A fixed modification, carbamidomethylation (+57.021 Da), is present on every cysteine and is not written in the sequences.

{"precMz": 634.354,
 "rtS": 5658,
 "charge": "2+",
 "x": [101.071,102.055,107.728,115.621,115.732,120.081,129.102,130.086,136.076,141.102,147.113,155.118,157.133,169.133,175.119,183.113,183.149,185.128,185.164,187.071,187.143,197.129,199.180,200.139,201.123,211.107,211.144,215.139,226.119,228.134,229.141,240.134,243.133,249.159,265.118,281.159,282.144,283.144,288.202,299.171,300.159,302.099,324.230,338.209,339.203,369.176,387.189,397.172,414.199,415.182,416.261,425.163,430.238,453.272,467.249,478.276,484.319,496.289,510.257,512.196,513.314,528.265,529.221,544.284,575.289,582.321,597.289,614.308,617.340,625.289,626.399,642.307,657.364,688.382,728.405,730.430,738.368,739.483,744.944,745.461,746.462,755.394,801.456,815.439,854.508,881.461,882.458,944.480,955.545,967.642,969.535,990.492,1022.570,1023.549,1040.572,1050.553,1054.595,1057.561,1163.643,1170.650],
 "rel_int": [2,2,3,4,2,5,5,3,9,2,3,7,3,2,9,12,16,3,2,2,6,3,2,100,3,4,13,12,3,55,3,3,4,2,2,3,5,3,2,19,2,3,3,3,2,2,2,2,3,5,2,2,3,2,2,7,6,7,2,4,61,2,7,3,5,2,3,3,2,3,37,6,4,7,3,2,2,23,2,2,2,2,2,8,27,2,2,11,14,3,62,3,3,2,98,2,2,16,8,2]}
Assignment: NLADDILPQLR
Probability: 99%
Modifications: none
Intensity explained: 70%
Precursor neutral mass: 1266.693 Da
Explained peaks: 175.12 y1, 288.20 y2, 416.26 y3, 513.31 y4, 626.40 y5, 739.48 y6, 854.51 y7, 969.54 y8, 1040.57 y9, 228.13 b2, 299.17 b3, 414.20 b4, 529.22 b5, 642.31 b6, 755.39 b7, 496.29 y4-NH3, 1022.57 y9-H2O, 1023.55 y9-NH3, 211.11 b2-NH3, 281.16 b3-H2O, 282.14 b3-NH3, 397.17 b4-NH3, 512.20 b5-NH3, 738.37 b7-NH3, 200.14 a2, 157.13 internal LA-CO, 183.15 internal LP-CO, 185.13 internal LA, 187.07 internal AD, 211.14 internal LP, 226.12 internal PQ, 302.10 internal ADD, 324.23 internal ILP, 339.20 internal LPQ, 415.18 internal LADD, 101.07 Q immonium

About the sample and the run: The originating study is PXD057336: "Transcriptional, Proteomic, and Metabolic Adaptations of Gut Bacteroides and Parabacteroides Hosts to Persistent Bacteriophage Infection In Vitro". The enzyme used for digestion was trypsin. Instrument: Orbitrap Exploris 480 (fragmentation by HCD).